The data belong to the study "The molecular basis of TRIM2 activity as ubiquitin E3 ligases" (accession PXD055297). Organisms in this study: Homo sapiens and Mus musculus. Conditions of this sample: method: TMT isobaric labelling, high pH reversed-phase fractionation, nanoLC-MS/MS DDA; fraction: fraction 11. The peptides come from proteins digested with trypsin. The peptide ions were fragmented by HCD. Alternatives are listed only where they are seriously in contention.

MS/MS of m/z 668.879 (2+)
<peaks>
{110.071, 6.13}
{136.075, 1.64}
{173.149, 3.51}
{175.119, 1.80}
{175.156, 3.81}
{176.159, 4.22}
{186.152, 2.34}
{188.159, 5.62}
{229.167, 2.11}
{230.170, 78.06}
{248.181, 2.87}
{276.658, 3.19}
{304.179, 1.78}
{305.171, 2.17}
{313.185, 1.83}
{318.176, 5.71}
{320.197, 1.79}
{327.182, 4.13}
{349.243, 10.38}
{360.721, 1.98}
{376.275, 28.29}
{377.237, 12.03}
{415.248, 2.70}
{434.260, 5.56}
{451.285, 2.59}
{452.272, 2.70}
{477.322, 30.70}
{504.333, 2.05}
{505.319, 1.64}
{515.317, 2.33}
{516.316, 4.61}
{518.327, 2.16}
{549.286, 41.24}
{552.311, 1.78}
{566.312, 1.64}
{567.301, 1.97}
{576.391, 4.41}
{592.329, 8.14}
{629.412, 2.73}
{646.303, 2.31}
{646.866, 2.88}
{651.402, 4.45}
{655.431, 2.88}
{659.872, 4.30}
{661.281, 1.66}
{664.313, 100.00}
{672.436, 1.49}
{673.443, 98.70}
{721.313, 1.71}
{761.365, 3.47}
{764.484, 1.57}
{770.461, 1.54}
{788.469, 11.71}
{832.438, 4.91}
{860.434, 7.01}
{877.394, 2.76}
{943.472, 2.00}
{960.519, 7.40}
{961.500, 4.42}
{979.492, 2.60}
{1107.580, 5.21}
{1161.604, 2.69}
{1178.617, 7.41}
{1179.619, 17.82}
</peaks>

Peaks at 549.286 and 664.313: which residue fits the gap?
Observed difference: 115.027. Matching residue: aspartate (D). Residue mass: 115.027.

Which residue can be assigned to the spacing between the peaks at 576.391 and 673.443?
The separation is 97.052, consistent with proline (P) at residue mass 97.053.

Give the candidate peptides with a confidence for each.
(tmt)-FGDDPVTK(tmt)
Reliability: confident, 99%

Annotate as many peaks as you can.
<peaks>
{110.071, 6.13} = unassigned
{136.075, 1.64} = unassigned
{173.149, 3.51} = unassigned
{175.119, 1.80} = unassigned
{175.156, 3.81} = unassigned
{176.159, 4.22} = unassigned
{186.152, 2.34} = unassigned
{188.159, 5.62} = unassigned
{229.167, 2.11} = unassigned
{230.170, 78.06} = tag ion
{248.181, 2.87} = unassigned
{276.658, 3.19} = unassigned
{304.179, 1.78} = unassigned
{305.171, 2.17} = unassigned
{313.185, 1.83} = unassigned
{318.176, 5.71} = unassigned
{320.197, 1.79} = unassigned
{327.182, 4.13} = unassigned
{349.243, 10.38} = a1
{360.721, 1.98} = unassigned
{376.275, 28.29} = y1
{377.237, 12.03} = b1
{415.248, 2.70} = unassigned
{434.260, 5.56} = b2
{451.285, 2.59} = unassigned
{452.272, 2.70} = unassigned
{477.322, 30.70} = y2
{504.333, 2.05} = unassigned
{505.319, 1.64} = unassigned
{515.317, 2.33} = unassigned
{516.316, 4.61} = unassigned
{518.327, 2.16} = unassigned
{549.286, 41.24} = b3
{552.311, 1.78} = unassigned
{566.312, 1.64} = unassigned
{567.301, 1.97} = unassigned
{576.391, 4.41} = y3
{592.329, 8.14} = unassigned
{629.412, 2.73} = unassigned
{646.303, 2.31} = b4-H2O
{646.866, 2.88} = unassigned
{651.402, 4.45} = unassigned
{655.431, 2.88} = y4-H2O
{659.872, 4.30} = prec-H2O 2+
{661.281, 1.66} = unassigned
{664.313, 100.00} = b4
{672.436, 1.49} = unassigned
{673.443, 98.70} = y4
{721.313, 1.71} = unassigned
{761.365, 3.47} = b5
{764.484, 1.57} = unassigned
{770.461, 1.54} = y5-H2O
{788.469, 11.71} = y5
{832.438, 4.91} = a6
{860.434, 7.01} = b6
{877.394, 2.76} = unassigned
{943.472, 2.00} = b7-H2O
{960.519, 7.40} = y7
{961.500, 4.42} = unassigned
{979.492, 2.60} = unassigned
{1107.580, 5.21} = unassigned
{1161.604, 2.69} = unassigned
{1178.617, 7.41} = unassigned
{1179.619, 17.82} = unassigned
</peaks>

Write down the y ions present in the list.
y1, y2, y3, y4, y5 and y7.